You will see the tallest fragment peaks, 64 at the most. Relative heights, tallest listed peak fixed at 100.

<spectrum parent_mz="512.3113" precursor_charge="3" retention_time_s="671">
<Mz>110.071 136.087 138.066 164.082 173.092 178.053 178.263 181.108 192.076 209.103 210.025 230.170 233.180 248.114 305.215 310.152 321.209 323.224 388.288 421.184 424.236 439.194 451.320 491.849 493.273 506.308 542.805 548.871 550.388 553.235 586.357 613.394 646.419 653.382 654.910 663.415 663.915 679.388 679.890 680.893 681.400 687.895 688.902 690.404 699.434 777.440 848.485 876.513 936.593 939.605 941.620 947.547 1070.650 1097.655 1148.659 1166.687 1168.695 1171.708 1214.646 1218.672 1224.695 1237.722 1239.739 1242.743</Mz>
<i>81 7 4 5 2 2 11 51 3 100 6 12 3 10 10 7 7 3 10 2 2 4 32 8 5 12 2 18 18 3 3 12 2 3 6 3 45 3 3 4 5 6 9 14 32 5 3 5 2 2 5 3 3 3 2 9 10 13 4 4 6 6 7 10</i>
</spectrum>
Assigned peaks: 451.320 (y1 +K(tmtpro)) | 550.388 (y2 +V) | 491.849 (y3²⁺ +K(tmtpro)) | 548.871 (y4²⁺ +N) | 613.394 (y5²⁺ +E) | 663.915 (y6²⁺ +T) | 699.434 (y7²⁺ +A) | 209.103 (b2 +HA) | 310.152 (b3 +T) | 439.194 (b4 +E) | 553.235 (b5 +N) | 493.273 (b6²⁺ +K(tmtpro)) | 542.805 (b7²⁺ +V) | 654.910 (y6-H2O²⁺) | 421.184 (b4-H2O) | 181.108 (a2) | 506.308 (p-H2O³⁺) | 173.092 (internal-AT) | 646.419 (internal-NK(tmtpro)V) | 777.440 (internal-TENK(tmtpro)) | 110.071 (immonium H) | 305.215 (intact tag)
Proposed peptide: HATENK(tmtpro)VK(tmtpro)
Confidence in the match: high, 99%
Chemical formula: C55[13C]14H117N15[15N]4O19
Theoretical neutral mass: 1533.9124 Da
Precursor mass error: -0.2 ppm
Order not fixed by the main ion series: none

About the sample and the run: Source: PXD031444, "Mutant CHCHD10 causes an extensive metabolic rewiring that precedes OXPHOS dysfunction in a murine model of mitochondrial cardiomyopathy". The sample material stems from Mus musculus. Experimental condition: material: heart. Cleavage enzyme: trypsin. Precursors were fragmented using HCD; instrument: Orbitrap Fusion Lumos.